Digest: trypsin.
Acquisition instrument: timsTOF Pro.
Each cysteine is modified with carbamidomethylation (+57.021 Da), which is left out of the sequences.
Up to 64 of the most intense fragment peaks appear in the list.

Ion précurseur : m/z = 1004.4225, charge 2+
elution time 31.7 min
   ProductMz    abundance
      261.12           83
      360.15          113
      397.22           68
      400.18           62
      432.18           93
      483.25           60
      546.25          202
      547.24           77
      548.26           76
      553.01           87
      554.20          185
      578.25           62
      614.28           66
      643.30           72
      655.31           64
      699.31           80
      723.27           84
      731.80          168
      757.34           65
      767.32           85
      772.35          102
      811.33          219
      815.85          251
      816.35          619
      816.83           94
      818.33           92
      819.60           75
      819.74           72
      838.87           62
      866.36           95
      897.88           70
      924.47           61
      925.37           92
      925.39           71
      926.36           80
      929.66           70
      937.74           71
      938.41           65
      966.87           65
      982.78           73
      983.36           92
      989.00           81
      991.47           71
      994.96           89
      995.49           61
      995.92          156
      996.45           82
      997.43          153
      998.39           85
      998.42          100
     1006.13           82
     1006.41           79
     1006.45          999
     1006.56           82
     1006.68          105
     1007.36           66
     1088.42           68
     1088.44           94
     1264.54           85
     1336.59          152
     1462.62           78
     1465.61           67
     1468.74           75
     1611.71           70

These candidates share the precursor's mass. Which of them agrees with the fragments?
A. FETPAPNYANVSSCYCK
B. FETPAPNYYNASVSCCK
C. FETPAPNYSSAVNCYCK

Option B, FETPAPNYYNASVSCCK. Ion types: b and y; matched: 8 for A, 11 for B and 8 for C.

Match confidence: 99%
Fragment annotation:
360.15  b3-H2O
546.25  b5
554.20  y4
643.30  b6
723.27  y6-NH3
731.80  y12^2+
757.34  b7
767.32  y13^2+
811.33  y7
815.85  y14^2+
866.36  y15^2+
925.39  y8
995.92  p-NH3^2+
1088.44  y9
1462.62  y12